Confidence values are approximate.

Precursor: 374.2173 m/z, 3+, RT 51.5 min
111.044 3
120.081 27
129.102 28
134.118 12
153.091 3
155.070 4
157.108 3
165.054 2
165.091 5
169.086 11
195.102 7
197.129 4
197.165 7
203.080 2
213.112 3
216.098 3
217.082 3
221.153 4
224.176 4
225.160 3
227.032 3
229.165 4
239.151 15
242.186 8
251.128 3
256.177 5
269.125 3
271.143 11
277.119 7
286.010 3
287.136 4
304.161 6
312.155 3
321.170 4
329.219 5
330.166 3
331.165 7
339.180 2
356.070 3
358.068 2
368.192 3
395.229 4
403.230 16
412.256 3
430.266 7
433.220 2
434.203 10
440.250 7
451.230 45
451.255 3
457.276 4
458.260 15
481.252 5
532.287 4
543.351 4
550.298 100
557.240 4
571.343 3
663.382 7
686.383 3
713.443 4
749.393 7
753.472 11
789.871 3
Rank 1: KLSEIVREF
Estimated probability: 0.99
Runners-up: none close
Formula: C51H85N13O15
Precursor mass error: +1.1 ppm
Cleavages seen: 5 of 8
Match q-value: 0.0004
Residues the ladder does not order: K1-L2, R7-F9
Fragment annotation: 451.230 [y3+], 550.298 [y4+], 663.382 [y5+], 242.186 [b2+], 329.219 [b3+], 458.260 [b4+], 571.343 [b5+], 277.119 [y2-H2O+], 433.220 [y3-H2O+], 434.203 [y3-NH3+], 532.287 [y4-H2O+], 224.176 [b2-H2O+], 225.160 [b2-NH3+], 440.250 [b4-H2O+], 430.266 [a4+], 543.351 [a5+], 217.082 [internal SE], 256.177 [internal VR], 312.155 [internal LSE-H2O], 330.166 [internal LSE], 120.081 [imm(F)]

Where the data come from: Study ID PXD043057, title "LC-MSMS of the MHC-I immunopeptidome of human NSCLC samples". Organism(s): Homo sapiens. The sample: material: lung tumor tissue; clinical group: non-small cell lung carcinoma; extract: MHC class I immunoprecipitation (W6/32), eluted peptides. These peptides were analyzed without prior protease digestion. Data acquired on orbitrap.